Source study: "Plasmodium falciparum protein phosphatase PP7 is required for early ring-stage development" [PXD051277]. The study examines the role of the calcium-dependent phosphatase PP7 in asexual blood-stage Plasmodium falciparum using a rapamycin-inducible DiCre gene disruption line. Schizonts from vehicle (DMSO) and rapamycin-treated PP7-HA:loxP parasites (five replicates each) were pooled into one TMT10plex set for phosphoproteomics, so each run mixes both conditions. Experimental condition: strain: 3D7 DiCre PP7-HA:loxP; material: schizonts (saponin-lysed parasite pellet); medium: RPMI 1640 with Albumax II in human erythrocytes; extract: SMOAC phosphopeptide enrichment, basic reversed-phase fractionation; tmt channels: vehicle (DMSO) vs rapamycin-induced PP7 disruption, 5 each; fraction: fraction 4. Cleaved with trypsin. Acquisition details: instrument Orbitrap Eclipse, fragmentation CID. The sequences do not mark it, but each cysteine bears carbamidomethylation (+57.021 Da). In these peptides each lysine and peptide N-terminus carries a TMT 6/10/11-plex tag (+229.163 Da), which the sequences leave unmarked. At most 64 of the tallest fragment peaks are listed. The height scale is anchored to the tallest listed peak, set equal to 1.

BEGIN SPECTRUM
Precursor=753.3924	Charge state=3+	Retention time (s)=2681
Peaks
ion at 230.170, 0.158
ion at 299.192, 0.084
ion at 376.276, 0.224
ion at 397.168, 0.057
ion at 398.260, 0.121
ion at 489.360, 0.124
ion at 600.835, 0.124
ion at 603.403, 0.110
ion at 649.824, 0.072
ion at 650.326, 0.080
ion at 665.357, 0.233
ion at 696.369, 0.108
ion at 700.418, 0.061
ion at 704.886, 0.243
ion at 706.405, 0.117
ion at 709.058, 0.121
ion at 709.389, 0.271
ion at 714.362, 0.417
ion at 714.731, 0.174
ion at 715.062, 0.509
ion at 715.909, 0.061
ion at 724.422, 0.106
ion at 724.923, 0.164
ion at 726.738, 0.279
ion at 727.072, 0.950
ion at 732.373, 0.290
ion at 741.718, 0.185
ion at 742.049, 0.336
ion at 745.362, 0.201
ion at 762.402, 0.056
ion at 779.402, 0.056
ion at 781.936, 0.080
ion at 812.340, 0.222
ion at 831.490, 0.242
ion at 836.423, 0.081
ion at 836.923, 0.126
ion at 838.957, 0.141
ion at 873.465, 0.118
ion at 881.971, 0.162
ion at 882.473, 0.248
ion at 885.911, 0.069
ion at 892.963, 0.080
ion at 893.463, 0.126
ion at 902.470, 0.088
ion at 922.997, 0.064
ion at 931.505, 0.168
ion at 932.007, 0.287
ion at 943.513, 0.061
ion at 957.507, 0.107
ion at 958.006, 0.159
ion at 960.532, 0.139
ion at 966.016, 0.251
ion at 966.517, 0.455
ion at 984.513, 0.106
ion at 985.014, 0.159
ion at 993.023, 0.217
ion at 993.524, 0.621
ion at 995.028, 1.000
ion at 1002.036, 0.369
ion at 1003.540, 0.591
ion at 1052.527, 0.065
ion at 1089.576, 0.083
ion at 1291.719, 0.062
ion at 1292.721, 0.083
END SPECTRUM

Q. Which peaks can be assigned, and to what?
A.
376.276  y1
489.360  y2
603.403  y3
831.490  y5
960.532  y6
1089.576  y7
881.971  y11++
931.505  y12++
397.168  b1
812.340  b5
649.824  b7++
700.418  y4-NH3
943.513  y6-NH3
873.465  y11-NH3++
922.997  y12-NH3++
398.260  b2-H3PO4
714.362  b5-H3PO4
600.835  b7-H3PO4++
665.357  b8-H3PO4++
779.402  b10-H3PO4++
836.423  b11-H3PO4++
892.963  b12-H3PO4++
230.170  tag ion
650.326  b7++ isotope
836.923  b11-H3PO4++ isotope
882.473  y11++ isotope
893.463  b12-H3PO4++ isotope
932.007  y12++ isotope

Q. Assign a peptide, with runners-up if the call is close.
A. S(+79.97)VSNDKEENNNLK (almost certain, 99%)

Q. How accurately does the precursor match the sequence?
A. Calculation gives m/z 753.3926, hence an error of -0.3 ppm.

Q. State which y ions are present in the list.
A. y1, y2, y3, y5, y6, y7, y11 and y12.

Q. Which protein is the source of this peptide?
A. Helicase SKI2W, putative (PF3D7_0909900, Q8I353), residues 32 to 44.